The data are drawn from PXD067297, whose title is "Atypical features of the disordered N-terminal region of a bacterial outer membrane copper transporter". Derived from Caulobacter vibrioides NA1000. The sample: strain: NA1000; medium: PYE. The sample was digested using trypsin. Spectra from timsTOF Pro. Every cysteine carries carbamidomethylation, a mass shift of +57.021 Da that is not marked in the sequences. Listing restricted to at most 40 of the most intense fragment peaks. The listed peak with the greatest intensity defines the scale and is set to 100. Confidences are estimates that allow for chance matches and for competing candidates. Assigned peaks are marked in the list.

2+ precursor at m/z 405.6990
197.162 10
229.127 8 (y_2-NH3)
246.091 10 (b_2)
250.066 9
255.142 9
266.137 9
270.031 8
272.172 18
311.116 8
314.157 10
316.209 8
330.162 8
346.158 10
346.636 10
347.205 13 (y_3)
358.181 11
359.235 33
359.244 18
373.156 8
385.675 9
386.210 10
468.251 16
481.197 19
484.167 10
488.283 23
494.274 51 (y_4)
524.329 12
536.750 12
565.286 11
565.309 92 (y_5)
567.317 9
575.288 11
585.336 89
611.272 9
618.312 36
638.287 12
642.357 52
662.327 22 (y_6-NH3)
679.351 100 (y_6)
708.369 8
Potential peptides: {"MNAFTAR": 0.98}
Modified residues: none; Elemental formula: C34H55N11O10S; Monoisotopic mass: 809.3854 Da; Precursor mass error: -2.4 ppm; Intensity explained: 36%; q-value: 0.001; Protein's organism: Caulobacter vibrioides; Observed mass: 809.383 Da; Order taken from the database: T5-R7